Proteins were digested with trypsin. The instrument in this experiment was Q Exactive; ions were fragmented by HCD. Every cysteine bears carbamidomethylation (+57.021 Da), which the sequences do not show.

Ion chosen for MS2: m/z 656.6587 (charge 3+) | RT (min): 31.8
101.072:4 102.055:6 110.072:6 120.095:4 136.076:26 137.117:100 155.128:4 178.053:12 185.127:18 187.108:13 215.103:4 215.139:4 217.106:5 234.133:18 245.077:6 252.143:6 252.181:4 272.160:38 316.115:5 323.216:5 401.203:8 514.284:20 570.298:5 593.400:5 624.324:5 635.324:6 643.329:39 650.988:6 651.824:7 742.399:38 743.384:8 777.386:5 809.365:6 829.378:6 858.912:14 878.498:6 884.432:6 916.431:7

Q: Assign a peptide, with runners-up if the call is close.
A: K(+8)DVDEAYM(ox)NK(+8)VELESR(+10) - 99%

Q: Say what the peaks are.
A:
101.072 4 unassigned
102.055 6 E immonium
110.072 6 unassigned
120.095 4 unassigned
136.076 26 Y immonium
137.117 100 unassigned
155.128 4 unassigned
178.053 12 unassigned
185.127 18 y1
187.108 13 int. DV-CO
215.103 4 int. DV
215.139 4 unassigned
217.106 5 unassigned
234.133 18 b2-H2O
245.077 6 int. DE
252.143 6 b2
252.181 4 unassigned
272.160 38 y2
316.115 5 int. DEA
323.216 5 a3
401.203 8 y3
514.284 20 y4
570.298 5 y9(2+)
593.400 5 unassigned
624.324 5 unassigned
635.324 6 p-CH4SO(3+)
643.329 39 y5
650.988 6 p-NH3(3+)
651.824 7 y10(2+)
742.399 38 y6
743.384 8 unassigned
777.386 5 y13-CH4SO(2+)
809.365 6 y13(2+)
829.378 6 b7
858.912 14 y14(2+)
878.498 6 y7
884.432 6 y15-CH4SO(2+)
916.431 7 y15(2+)

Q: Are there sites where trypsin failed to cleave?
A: No missed cleavages.